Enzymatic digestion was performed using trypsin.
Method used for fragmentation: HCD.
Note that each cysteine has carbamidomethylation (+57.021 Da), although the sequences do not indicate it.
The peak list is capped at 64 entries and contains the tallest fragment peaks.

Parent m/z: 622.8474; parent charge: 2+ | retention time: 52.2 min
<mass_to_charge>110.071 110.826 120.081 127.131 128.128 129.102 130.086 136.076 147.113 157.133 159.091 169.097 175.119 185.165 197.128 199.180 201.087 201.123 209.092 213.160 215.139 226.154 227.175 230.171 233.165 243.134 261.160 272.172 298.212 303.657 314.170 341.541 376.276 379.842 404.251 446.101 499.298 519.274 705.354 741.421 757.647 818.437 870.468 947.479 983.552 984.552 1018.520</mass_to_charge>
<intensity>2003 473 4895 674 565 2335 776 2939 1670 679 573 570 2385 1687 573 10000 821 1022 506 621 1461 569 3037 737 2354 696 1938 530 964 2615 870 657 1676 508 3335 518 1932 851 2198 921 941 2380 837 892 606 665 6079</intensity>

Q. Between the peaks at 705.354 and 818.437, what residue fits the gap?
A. With a residue mass of 113.084, leucine or isoleucine (L/I) matches the gap of 113.083.

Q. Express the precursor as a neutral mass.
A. Neutral mass: 1243.680 Da; formula: (m/z − 1.00728) × 2.

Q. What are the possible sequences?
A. LIAELWDSGIK
Estimated confidence: near certain, 99%
Could also be: n/a

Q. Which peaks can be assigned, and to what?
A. 129.102 y1-H2O; 130.086 y1-NH3; 147.113 y1; 159.091 immonium W; 199.180 a2; 201.087 internal-AE; 215.139 internal-EL-CO; 227.175 b2; 243.134 internal-EL; 298.212 b3; 314.170 internal-IAE; 404.251 y4; 519.274 y5; 705.354 y6; 818.437 y7; 947.479 y8; 1018.520 y9

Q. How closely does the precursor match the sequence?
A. The expected m/z is 622.8479, making the error -0.8 ppm.

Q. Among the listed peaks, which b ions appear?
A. b2 and b3.

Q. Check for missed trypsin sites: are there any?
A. Zero missed sites.

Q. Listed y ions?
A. y1, y4, y5, y6, y7, y8 and y9.